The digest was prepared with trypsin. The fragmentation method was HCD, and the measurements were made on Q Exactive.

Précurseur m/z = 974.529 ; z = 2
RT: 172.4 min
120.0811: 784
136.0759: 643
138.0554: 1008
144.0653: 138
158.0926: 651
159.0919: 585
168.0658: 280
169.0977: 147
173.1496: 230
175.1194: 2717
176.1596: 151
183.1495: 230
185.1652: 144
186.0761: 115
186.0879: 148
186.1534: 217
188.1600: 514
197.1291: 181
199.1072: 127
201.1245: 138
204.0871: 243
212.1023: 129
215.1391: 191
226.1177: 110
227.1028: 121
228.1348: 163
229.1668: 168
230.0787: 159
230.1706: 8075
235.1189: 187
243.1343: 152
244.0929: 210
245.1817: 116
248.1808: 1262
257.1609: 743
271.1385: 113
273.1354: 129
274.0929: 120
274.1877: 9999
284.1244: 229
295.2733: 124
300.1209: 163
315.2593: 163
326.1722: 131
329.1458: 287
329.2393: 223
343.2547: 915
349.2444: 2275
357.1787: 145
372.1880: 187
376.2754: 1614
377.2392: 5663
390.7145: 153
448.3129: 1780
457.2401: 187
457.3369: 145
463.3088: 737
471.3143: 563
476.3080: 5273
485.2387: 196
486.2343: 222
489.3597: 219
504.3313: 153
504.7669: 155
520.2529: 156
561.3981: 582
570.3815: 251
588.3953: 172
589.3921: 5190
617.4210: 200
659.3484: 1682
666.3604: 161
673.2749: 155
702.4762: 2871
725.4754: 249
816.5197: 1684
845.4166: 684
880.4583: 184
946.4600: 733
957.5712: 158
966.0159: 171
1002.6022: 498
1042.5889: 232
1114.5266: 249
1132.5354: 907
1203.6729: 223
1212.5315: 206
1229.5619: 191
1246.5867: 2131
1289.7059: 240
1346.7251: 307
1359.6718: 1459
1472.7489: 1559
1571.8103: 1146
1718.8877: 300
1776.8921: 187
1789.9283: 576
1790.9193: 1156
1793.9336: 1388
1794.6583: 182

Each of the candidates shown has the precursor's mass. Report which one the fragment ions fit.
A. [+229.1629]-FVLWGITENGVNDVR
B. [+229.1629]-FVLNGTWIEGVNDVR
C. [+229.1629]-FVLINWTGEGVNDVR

C

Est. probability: 0.99
What each peak is: 120.0811 (imm. F) | 158.0926 (y1-NH3) | 159.0919 (imm. W) | 175.1194 (y1) | 228.1348 (IN internal) | 230.0787 (ND internal) | 230.1706 (whole tag) | 244.0929 (GEG internal) | 257.1609 (y2-NH3) | 271.1385 (GVN internal) | 274.1877 (y2) | 329.1458 (VND internal) | 349.2444 (a1) | 372.1880 (y3-NH3) | 377.2392 (b1) | 448.3129 (a2) | 476.3080 (b2) | 486.2343 (y4-NH3) | 561.3981 (a3) | 589.3921 (b3) | 659.3484 (y6) | 702.4762 (b4) | 816.5197 (b5) | 845.4166 (y8) | 946.4600 (y9) | 966.0159 (p-NH3++) | 1002.6022 (b6) | 1114.5266 (y10-H2O) | 1132.5354 (y10) | 1229.5619 (y11-NH3) | 1246.5867 (y11) | 1289.7059 (b9) | 1346.7251 (b10) | 1359.6718 (y12) | 1472.7489 (y13) | 1571.8103 (y14)